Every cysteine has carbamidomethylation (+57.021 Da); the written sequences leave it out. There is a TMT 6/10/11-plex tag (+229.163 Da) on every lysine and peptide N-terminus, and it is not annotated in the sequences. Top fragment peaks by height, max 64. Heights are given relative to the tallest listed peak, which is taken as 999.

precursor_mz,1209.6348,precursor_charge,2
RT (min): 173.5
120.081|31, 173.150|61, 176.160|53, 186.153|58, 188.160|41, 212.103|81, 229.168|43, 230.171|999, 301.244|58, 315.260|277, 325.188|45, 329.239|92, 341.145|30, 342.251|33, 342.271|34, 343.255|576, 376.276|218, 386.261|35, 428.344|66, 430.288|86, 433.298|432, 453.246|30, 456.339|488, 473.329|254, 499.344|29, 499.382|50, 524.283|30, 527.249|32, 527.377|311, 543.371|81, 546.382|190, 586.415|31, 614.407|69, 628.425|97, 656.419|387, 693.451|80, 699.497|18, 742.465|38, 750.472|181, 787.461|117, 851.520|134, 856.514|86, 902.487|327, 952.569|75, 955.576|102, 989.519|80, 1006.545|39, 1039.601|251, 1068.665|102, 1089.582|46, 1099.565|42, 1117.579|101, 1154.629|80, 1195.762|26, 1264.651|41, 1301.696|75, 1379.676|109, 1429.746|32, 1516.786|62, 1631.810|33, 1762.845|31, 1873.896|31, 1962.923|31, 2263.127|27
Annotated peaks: imm F 120.08; intact tag 230.17; a1 315.26; b1 343.26; y1 376.28; a2 428.34; y2 433.30; b2 456.34; a3 499.38; b3 527.38; y3 546.38; a4 628.43; b4 656.42; y4 693.45; y5 750.47; b5 787.46; y6 851.52; b6 902.49; y7 952.57; b7 989.52; y8 1039.60; a8 1089.58; b8-H2O 1099.57; b8 1117.58; y9 1154.63; b9 1264.65; y10 1301.70; b10 1379.68; y11 1429.75; y12 1516.79; y13 1631.81; y14 1762.85; y15-H2O 1873.90; y16 1962.92
Proposed peptide: LLAEMDSQFDSTTGFLGK
How sure: confident
Modifications: only the fixed ones
Monoisotopic mass: 2417.2554 Da
Precursor error: -0.1 ppm
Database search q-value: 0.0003
Protein match: BET1 homolog (BET1, O15155)
Protein's organism: Homo sapiens
Precursor neutral mass: 2417.255 Da

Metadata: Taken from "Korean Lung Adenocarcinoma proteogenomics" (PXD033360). Sample origin: Homo sapiens. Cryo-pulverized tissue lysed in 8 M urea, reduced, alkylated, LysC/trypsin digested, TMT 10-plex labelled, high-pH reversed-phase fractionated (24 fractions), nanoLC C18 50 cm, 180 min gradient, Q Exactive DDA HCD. Recorded for this sample: material: lung tissue; clinical group: never-smoker lung adenocarcinoma without EGFR or ALK alteration; extract: tryptic peptides, high-pH reversed-phase fraction, global proteome; fraction: 5. The digesting enzyme was trypsin. MS2 spectra: HCD, acquired on Q Exactive.